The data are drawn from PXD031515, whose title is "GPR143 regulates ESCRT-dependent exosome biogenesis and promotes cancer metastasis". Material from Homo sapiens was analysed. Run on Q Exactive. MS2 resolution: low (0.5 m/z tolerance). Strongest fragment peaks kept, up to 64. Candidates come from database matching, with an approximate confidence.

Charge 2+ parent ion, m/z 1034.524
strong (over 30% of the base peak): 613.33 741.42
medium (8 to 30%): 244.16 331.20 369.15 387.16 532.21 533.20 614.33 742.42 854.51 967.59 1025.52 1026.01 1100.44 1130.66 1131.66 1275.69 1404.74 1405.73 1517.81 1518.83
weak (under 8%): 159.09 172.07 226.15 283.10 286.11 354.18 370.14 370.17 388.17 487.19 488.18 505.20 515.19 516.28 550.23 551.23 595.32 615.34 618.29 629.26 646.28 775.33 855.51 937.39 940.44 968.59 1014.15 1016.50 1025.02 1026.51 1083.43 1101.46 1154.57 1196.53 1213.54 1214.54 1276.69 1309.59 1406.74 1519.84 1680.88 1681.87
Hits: no reliable match
Neutral mass: 2067.033 Da